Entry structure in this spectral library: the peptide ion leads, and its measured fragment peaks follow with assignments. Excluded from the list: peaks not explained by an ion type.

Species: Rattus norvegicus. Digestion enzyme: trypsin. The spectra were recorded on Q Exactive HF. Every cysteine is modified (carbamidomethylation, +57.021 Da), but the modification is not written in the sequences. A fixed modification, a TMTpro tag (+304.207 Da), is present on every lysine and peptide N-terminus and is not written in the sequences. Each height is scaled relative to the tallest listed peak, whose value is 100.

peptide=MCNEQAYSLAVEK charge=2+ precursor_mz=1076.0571
136.076 [5.5] immonium Y
305.215 [30.1] tag ion
408.260 [11.8] a1
436.255 [46.9] b1
451.320 [72.3] y1
562.353 [5.6] y2-18
568.291 [5.1] a2
580.363 [63.9] y2
596.285 [17.2] b2
679.431 [49.7] y3
682.333 [4.4] a3
710.328 [23.5] b3
750.468 [65.8] y4
811.376 [16.0] a4
839.371 [46.2] b4
863.552 [25.7] y5
939.435 [13.0] a5
950.584 [54.2] y6
967.430 [65.8] b5
1010.472 [9.7] a6
1038.467 [100.0] b6
1067.052 [15.8] p-18^2+
1113.648 [40.2] y7
1173.534 [14.9] a7
1184.684 [29.1] y8
1201.531 [66.0] b7
1260.574 [5.2] a8
1270.551 [23.1] b8-18
1288.563 [49.0] b8
1294.724 [6.8] y9-18
1312.744 [19.7] y9
1373.654 [6.8] a9
1383.635 [30.0] b9-18
1401.647 [34.6] b9
1441.786 [8.4] y10
1454.672 [5.1] b10-18
1455.655 [5.0] b10-17
1472.684 [53.9] b10
1555.842 [5.0] y11
1571.753 [33.1] b11
1700.794 [22.1] b12
1715.860 [13.6] y12
Estimated confidence: 99%